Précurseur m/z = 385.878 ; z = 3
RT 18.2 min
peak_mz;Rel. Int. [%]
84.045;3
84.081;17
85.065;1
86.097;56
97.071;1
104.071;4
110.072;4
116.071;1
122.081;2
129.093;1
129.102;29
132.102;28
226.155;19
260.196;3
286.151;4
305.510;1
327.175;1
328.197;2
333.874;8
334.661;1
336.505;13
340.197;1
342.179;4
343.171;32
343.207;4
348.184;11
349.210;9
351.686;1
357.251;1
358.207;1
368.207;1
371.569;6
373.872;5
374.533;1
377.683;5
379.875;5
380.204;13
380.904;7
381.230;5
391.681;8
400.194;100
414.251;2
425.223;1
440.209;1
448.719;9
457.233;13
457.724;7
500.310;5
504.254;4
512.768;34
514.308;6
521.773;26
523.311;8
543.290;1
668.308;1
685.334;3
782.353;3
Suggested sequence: RERQDNPKL
Chance of being right: 99%
Not ruled out: none close
PTMs: none; Elemental formula: C47H82N18O16; Intensity explained: 64%; Backbone bonds with an ion: 5 of 8; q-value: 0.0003; Source protein: Serine/threonine-protein phosphatase 4 regulatory subunit 3A (PPP4R3A, Q6IN85); Protein's organism: Homo sapiens; Residues whose order the peaks leave open: R1-E2, R3-D5
Fragment annotation: imm. E-H2O at 84.045, imm. K-NH3 at 84.081, imm. L/I at 86.097, y1 at 132.102, int PK at 226.155, y2 at 260.196, b2 at 286.151, b5-NH3++ at 334.661, int NPK at 340.197, b5++ at 343.171, y3 at 357.251, p-H2O+++ at 379.875, p-NH3+++ at 380.204, b6-NH3++ at 391.681, b6++ at 400.194, a3 at 414.251, b3-NH3 at 425.223, b7-NH3++ at 440.209, b7++ at 448.719, b8-NH3++ at 504.254, b8++ at 512.768, b5-NH3 at 668.308, b5 at 685.334, b6-NH3 at 782.353

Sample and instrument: Material from Homo sapiens was analysed. Sample details: strain: HMy2.C1R transfected with HLA-B*40:02; material: B lymphoblastoid cells; extract: HLA class I-bound peptides (W6/32 immunoaffinity, acid elution). No protease digestion was performed before the peptides were measured. Precursors were fragmented using HCD; instrument: Q Exactive.